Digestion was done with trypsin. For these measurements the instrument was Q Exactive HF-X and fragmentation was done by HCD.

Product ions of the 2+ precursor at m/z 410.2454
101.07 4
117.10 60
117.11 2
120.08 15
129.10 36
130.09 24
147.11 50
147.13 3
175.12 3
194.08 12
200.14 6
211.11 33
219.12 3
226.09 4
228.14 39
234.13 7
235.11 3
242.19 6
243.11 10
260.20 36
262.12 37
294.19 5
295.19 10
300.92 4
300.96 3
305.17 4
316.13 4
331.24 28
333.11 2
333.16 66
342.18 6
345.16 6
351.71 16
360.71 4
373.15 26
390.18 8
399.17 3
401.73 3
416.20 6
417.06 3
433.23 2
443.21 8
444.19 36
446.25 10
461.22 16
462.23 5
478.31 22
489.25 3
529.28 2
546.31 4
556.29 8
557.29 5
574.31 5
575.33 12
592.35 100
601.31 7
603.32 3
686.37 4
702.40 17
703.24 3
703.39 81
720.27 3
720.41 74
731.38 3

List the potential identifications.
VQNFAIK [high]

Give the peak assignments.
101.07 (Imm-Q) | 120.08 (Imm-F) | 129.10 (y1-H2O) | 130.09 (y1-NH3) | 147.11 (y1) | 200.14 (a2) | 211.11 (b2-NH3) | 219.12 (FA internal) | 228.14 (b2) | 234.13 (NF-CO internal) | 242.19 (y2-H2O) | 243.11 (QN internal) | 260.20 (y2) | 262.12 (NF internal) | 331.24 (y3) | 333.16 (NFA internal) | 342.18 (b3) | 360.71 (y6 2+) | 390.18 (QNF internal) | 401.73 (precursor-NH3 2+) | 446.25 (NFAI internal) | 461.22 (QNFA internal) | 478.31 (y4) | 489.25 (b4) | 575.33 (y5-NH3) | 592.35 (y5) | 703.39 (y6-NH3) | 720.41 (y6)